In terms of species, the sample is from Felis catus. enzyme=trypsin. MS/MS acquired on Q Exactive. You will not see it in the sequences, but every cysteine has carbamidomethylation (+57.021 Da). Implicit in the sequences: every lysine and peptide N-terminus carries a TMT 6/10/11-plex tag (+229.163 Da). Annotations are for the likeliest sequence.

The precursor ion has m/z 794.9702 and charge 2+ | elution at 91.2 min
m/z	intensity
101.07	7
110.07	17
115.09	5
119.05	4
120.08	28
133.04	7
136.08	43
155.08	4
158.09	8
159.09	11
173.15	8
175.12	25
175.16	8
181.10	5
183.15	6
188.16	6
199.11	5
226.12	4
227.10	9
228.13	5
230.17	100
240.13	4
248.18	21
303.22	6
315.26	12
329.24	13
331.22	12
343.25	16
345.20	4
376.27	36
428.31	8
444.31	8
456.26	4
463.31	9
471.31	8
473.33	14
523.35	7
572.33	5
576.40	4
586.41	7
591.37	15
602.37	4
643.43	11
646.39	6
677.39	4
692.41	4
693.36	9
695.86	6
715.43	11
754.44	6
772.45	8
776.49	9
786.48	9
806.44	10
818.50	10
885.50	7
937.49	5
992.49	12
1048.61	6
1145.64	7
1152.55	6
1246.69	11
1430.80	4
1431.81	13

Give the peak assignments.
| m/z | ion |
|---|---|
| 175.12 | y1 +R |
| 885.50 | y8 |
| 1145.64 | y10 +FL |
| 1246.69 | y11 +T |
| 343.25 | b1 +L |
| 444.31 | b2 +T |
| 591.37 | b3 +F |
| 818.50 | b5 +LN |
| 158.09 | y1-NH3 |
| 456.26 | y4-NH3 |
| 315.26 | a1 |
| 101.07 | immonium Q |
| 120.08 | immonium F |
| 230.17 | whole tag |

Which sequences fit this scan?
  LTFLNLQGNALR - near certain

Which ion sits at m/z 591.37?
The ion b3 gives the peak at m/z 591.37; it corresponds to the first 3 residues (LTF), charge 1+.

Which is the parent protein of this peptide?
Carboxypeptidase N subunit 2 (CPN2, A0ABI7ZCT4), residues 281 to 292.

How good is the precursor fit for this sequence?
m/z calculated: 794.9723. Resulting error: -2.6 ppm.